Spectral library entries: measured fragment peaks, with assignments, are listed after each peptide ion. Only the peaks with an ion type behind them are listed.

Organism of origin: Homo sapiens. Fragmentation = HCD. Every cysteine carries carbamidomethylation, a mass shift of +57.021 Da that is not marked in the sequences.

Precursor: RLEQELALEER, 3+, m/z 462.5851
157.133 7 internal LA-CO
158.092 2 y1-NH3
175.119 10 y1
185.128 4 internal LA
215.139 2 internal LE-CO
240.098 1 internal EQ-H2O
243.134 2 internal LE
258.108 2 internal EQ
264.150 2 b4 2+
270.192 9 b2
273.647 4 y4 2+
286.152 1 y2-H2O
287.134 3 y2-NH3
304.161 24 y2
328.672 5 b5 2+
371.240 2 a3
399.234 17 b3
415.193 3 y3-H2O
416.178 2 y3-NH3
433.203 29 y3
499.296 2 a4
509.280 1 b4-H2O
510.268 2 b4-NH3
527.293 26 b4
529.263 1 y4-NH3
546.288 48 y4
599.314 2 y5-H2O
600.301 2 y5-NH3
617.324 80 y5
628.340 16 a5
638.320 1 b5-H2O
639.309 5 b5-NH3
656.335 100 b5
730.407 15 y6
741.425 4 a6
752.392 2 b6-NH3
769.419 18 b6
812.457 3 a7
823.429 1 b7-NH3
840.456 14 b7
859.453 3 y7
Confidence: 99%

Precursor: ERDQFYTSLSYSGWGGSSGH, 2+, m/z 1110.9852
110.072 52 imm(H)
136.076 4 imm(Y)
156.077 100 y1
159.092 4 imm(W)
195.089 11 y2-H2O
213.099 40 y2
269.125 6 b2-NH3
282.121 3 y3-H2O
286.151 5 b2
300.131 27 y3
387.165 19 y4
401.180 24 b3
444.186 22 y5
483.195 11 y6-H2O
501.207 65 y6
529.240 5 b4
648.314 13 a5
676.307 15 b5
687.284 20 y7
744.309 36 y8
811.377 12 a6
831.340 42 y9
839.365 18 b6
922.404 5 b7-H2O
940.419 12 b7
994.393 14 y10
1009.449 5 b8-H2O
1027.444 11 b8
1037.447 4 y19-H2O 2+
1046.469 4 y19 2+
1063.423 4 y11-H2O
1081.432 28 y11
1101.991 27 parent-H2O 2+
1122.523 4 b9-H2O
1140.533 22 b9
1194.527 5 y12
1199.571 4 a10
1209.559 10 b10-H2O
1227.571 17 b10
1281.547 9 y13
1362.632 11 a11
1382.599 4 y14
1390.636 15 b11
1477.666 5 b12
1534.692 5 b13
1692.772 12 a14
1720.775 9 b14
2065.898 5 b19
Confidence: 99%

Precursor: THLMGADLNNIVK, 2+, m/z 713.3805
129.102 20 y1-H2O
130.086 9 y1-NH3
147.113 21 y1
211.119 9 a2
221.103 8 b2-H2O
239.114 100 b2
246.181 12 y2
352.198 65 b3
473.307 8 y4
483.238 6 b4
582.279 5 b11-NH3 2+
587.351 6 y5
700.436 6 y6
726.324 10 b7
943.526 14 y9
953.456 8 b9
1067.496 11 b10
1074.562 22 y10
1187.642 17 y11
Confidence: 99%

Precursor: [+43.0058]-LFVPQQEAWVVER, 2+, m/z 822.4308
120.081 32 imm(F)
129.102 15 a1
157.097 23 b1
175.119 13 y1
226.119 10 internal PQ
304.165 46 b2
354.177 10 internal PQQ
403.232 7 b3
483.220 5 internal PQQE
502.300 5 y4
563.787 4 y9-H2O 2+
612.807 7 y10-NH3 2+
621.317 10 y10 2+
688.380 6 y5
759.418 6 y6
888.458 11 y7
938.483 3 b8-H2O
999.490 3 y8-NH3
1016.517 17 y8
1127.559 5 y9-NH3
1144.588 6 y9
1224.612 3 b10-NH3
1241.627 100 b10
1340.713 6 b11
Confidence: 99%